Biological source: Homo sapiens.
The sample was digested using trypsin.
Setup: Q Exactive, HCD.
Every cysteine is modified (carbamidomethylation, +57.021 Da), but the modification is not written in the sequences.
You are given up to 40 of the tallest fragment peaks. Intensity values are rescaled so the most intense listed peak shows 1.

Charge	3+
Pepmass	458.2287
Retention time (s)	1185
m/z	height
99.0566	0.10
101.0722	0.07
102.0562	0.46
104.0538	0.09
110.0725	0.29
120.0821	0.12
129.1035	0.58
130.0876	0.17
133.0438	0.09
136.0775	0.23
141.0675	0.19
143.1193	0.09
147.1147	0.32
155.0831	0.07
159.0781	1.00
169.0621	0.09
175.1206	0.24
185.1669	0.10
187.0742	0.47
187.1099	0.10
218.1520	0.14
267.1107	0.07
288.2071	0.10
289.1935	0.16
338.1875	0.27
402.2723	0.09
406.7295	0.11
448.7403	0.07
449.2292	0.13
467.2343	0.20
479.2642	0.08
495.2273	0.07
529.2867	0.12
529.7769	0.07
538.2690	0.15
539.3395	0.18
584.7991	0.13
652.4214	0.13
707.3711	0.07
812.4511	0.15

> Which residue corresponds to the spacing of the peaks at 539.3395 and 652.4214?
The step is 113.0819; leucine or isoleucine (L/I) has residue mass 113.0841 and matches it.

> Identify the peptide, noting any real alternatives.
DAEGSTCLHLAAK
P(correct): 99%

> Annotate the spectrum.
  147.1147 y1
  218.1520 y2
  289.1935 y3
  402.2723 y4
  539.3395 y5
  652.4214 y6
  812.4511 y7
  406.7295 y7^2
  529.2867 y10^2
  187.0742 b2
  129.1035 y1-H2O
  130.0876 y1-NH3
  448.7403 y8-NH3^2
  584.7991 y11-H2O^2
  169.0621 b2-H2O
  159.0781 a2
  102.0562 E immonium
  110.0725 H immonium
  133.0438 C(cam) immonium

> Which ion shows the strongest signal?
m/z 159.0781 is a2: the first 2 residues (DA), charge 1+, minus CO.

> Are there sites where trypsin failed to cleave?
No site was missed.

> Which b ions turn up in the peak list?
b2.